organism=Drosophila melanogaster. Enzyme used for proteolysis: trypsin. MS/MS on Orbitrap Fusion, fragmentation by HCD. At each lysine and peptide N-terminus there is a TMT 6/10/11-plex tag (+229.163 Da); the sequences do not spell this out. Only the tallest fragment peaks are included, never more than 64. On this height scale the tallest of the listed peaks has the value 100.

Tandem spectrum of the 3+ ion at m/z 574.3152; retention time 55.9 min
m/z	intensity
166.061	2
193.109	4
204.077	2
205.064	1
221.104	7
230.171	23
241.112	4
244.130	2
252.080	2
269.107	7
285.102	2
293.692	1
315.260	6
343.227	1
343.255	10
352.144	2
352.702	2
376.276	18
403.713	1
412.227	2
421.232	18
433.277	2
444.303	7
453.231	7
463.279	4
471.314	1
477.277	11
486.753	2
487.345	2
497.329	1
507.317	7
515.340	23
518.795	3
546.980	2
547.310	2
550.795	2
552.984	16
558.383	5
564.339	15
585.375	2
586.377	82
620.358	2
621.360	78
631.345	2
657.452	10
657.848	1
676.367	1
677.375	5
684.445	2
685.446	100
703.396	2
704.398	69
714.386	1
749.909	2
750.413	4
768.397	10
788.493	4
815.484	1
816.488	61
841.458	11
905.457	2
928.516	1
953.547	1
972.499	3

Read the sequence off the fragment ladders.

The neutral mass of the precursor (m/z 574.3152, 3+) is 1719.924 Da.

y series, read from the C-terminus, starting from water plus a proton (19.018):
y1 376.276: +357.258 = K(+229.16)
y2 507.317: +131.041 = M
y3 564.339: +57.022 = G
y4 621.360: +57.021 = G
y5 768.397: +147.037 = M(+15.99)
y6 905.457: +137.060 = H
From the final y ion to the whole peptide (MH+): 815.47 = a gap, left open

The b ladder begins at 1.007 (a proton) and is read from the N-terminus:
b1 343.255: +342.248 = L/I with the terminal +229.16
b2 444.303: +101.048 = T
b3 515.340: +71.037 = A
b4 586.377: +71.037 = A
b5 685.446: +99.069 = V
b6 816.488: +131.042 = M
b7 953.547: +137.059 = H

The spectrum is assigned to ITAAVMHM(ox)GGMK, calculated mass 1719.924 Da. The masses do not tell L from I, so that choice is not read from the ladders.

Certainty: 99%
Explained peaks:
376.276  y1
507.317  y2
564.339  y3
621.360  y4
768.397  y5
905.457  y6
453.231  y6 2+
343.255  b1
444.303  b2
515.340  b3
586.377  b4
685.446  b5
816.488  b6
953.547  b7
477.277  b7 2+
550.795  b8 2+
547.310  y3-NH3
704.398  y5-CH4SO
841.458  y6-CH4SO
421.232  y6-CH4SO 2+
972.499  y7-CH4SO
497.329  b3-H2O
315.260  a1
487.345  a3
558.383  a4
657.452  a5
788.493  a6
552.984  parent-CH4SO 3+
205.064  M(ox)G internal
241.112  MH-CO internal
244.130  TAA internal
269.107  MH internal
285.102  HM(ox) internal
230.171  tag ion